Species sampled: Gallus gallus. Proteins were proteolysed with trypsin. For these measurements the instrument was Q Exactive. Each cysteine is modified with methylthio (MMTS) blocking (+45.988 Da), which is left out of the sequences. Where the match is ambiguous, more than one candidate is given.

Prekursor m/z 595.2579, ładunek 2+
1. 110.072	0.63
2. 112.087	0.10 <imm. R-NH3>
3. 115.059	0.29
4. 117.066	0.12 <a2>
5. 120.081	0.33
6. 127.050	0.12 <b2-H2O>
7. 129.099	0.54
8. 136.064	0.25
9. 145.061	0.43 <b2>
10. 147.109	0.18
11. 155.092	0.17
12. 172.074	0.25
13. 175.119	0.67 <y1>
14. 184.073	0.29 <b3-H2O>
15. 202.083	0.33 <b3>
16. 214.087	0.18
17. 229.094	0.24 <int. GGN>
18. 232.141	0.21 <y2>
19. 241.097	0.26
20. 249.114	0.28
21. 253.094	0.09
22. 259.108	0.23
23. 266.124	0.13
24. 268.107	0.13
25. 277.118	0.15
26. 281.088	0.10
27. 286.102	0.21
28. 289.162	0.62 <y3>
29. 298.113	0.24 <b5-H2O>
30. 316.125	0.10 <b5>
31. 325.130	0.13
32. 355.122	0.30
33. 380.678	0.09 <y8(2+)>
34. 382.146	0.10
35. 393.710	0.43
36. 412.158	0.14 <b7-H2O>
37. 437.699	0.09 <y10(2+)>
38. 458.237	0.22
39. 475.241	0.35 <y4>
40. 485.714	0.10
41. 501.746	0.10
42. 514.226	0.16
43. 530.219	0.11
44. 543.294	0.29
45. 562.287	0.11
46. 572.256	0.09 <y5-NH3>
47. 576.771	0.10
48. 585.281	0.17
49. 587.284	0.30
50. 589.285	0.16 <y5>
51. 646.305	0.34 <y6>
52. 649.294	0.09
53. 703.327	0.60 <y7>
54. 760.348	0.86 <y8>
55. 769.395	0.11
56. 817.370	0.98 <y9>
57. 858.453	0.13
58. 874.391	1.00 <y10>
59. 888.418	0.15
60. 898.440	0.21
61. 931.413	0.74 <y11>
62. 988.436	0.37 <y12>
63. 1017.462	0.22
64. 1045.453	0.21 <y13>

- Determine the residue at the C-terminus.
  That is arginine (R).

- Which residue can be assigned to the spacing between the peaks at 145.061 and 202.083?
  A residue mass of 57.021, that of glycine (G), matches the observed gap of 57.022.

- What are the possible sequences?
  SGGGGGGGGGNWGGR, probability 0.99

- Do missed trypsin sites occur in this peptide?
  No.

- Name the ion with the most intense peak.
  That peak, m/z 874.391, is y10: the last 10 residues (GGGGGNWGGR), charge 1+.

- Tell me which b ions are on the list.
  b2, b3 and b5.